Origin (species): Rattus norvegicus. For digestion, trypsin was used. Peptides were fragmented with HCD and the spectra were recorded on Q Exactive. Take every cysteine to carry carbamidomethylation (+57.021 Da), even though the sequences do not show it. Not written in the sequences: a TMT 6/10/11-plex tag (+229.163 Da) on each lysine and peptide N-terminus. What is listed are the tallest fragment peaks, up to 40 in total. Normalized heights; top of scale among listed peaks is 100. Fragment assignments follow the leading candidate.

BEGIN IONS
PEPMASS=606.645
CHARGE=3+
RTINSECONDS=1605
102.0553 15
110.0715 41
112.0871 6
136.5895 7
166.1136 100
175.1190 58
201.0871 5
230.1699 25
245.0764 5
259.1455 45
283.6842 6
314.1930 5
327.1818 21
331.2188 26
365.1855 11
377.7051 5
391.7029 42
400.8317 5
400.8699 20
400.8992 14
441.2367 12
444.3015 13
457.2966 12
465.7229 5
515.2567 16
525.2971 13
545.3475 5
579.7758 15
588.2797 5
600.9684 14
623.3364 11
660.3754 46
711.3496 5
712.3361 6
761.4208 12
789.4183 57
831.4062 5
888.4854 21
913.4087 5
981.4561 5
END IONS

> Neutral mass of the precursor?
1816.913 Da, calculated as (m/z − 1.00728) × 3.

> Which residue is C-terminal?
That is arginine (R).

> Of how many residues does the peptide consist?
The peptide has 14 residues.

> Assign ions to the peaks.
| m/z | ion |
|---|---|
| 175.1190 | y1 |
| 166.1136 | y2 2+ |
| 259.1455 | y4 2+ |
| 365.1855 | y6 2+ |
| 465.7229 | y8 2+ |
| 515.2567 | y9 2+ |
| 579.7758 | y10 2+ |
| 331.2188 | b1 |
| 444.3015 | b2 |
| 545.3475 | b3 |
| 660.3754 | b4 |
| 789.4183 | b5 |
| 888.4854 | b6 |
| 314.1930 | y2-NH3 |
| 711.3496 | y6-H2O |
| 712.3361 | y6-NH3 |
| 913.4087 | y8-NH3 |
| 761.4208 | a5 |
| 600.9684 | p-NH3 3+ |
| 245.0764 | int DE |
| 102.0553 | Imm-E |
| 112.0871 | Imm-R-NH3 |
| 230.1699 | tag ion |

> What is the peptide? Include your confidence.
TLTDEVNSPDADRR
Confidence: very high

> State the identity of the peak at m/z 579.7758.
You are looking at y10 2+ at m/z 579.7758, which corresponds to the last 10 residues (EVNSPDADRR), charge 2+.

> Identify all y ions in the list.
y1, y2, y4, y6, y8, y9 and y10.

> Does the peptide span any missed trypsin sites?
1 missed: after R13.

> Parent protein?
SWI/SNF related, matrix associated, actin dependent regulator of chromatin, subfamily c, member 2 (Smarcc2, D4A510), residues 276 to 289; number of other genes with the same peptide: 1.